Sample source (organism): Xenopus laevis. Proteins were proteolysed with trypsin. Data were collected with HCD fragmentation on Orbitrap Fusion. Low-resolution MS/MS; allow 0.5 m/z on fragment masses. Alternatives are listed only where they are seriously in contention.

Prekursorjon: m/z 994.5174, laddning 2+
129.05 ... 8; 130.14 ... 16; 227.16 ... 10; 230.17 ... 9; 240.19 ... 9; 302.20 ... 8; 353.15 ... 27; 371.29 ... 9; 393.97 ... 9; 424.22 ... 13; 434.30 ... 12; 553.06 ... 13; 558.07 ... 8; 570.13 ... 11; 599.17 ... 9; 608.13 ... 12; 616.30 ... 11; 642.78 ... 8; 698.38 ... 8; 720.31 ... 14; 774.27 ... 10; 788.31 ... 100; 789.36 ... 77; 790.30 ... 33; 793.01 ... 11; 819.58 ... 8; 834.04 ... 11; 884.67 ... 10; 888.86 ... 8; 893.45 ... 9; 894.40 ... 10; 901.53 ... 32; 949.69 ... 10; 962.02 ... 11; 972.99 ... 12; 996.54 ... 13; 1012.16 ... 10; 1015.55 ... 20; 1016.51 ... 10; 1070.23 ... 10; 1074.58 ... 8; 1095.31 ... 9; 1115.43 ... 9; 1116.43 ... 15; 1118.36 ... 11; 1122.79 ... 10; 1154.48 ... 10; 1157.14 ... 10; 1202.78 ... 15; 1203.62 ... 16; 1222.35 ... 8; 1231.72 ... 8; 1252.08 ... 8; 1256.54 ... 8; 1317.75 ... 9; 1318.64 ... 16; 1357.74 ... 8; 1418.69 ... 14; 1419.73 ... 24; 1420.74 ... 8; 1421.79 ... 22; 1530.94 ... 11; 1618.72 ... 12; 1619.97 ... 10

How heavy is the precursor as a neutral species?
It comes to 1987.020 Da, via (m/z − 1.00728) × 2.

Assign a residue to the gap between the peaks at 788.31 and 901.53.
Here the gap is 113.22, a match for leucine or isoleucine (L/I) with its residue mass of 113.08.

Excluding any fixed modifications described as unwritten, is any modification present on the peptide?
No, none.

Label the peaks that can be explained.
434.30: y4, 788.31: y8, 901.53: y9 +L, 1115.43: y11 +TL, 1202.78: y12 +S, 1317.75: y13 +D, 1418.69: y14 +T, 371.29: b3 +ELQ, 570.13: b5 +AQ, 616.30: y6-H2O, 996.54: y10-H2O, 353.15: b3-H2O, 424.22: b4-H2O, 553.06: b5-NH3

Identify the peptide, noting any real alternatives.
ELQAQTDSTLLPGSLSATR, probability 99%

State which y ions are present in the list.
y4, y8, y9, y11, y12, y13 and y14.